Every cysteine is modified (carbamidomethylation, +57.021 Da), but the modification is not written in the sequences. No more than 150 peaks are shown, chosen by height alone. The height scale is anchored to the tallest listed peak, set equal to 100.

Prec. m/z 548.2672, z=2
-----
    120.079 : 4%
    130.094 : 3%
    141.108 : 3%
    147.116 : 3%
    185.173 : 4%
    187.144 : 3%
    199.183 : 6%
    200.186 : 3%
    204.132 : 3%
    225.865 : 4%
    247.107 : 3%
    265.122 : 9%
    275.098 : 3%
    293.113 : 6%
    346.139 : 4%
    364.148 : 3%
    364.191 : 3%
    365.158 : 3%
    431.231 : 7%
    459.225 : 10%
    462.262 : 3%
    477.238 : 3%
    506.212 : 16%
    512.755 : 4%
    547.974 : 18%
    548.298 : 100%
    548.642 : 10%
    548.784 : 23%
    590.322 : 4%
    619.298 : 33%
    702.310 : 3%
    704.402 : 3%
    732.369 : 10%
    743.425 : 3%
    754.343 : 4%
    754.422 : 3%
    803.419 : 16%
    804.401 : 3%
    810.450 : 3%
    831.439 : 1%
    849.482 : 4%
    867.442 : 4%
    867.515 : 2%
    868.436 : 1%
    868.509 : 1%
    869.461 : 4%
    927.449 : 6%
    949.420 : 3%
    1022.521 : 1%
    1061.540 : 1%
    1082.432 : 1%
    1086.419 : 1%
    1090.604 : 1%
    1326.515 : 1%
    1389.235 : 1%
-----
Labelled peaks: y4 (506.212); y5 (619.298); y6 (732.369); y7 (803.419); b2 (293.113); b3 (364.148); b4 (477.238); b5 (590.322); b2-H2O (275.098); b3-H2O (346.139); b4-H2O (459.225); a2 (265.122)
Interpretation: EYALICNGR
Reliability: very high, 99%
Modifications: only the fixed ones | Monoisotopic mass: 1094.5179 Da | Error: +1.8 ppm | Share of listed intensity explained: 30% | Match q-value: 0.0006 | Neutral mass: 1094.520 Da

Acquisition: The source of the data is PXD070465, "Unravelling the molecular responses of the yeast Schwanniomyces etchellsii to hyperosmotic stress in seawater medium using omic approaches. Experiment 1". The sample: organism: Schwanniomyces etchellsii; strain: CECT 11406; material: yeast cells. Peptides were produced with trypsin as the protease. These spectra were measured on TripleTOF 6600+.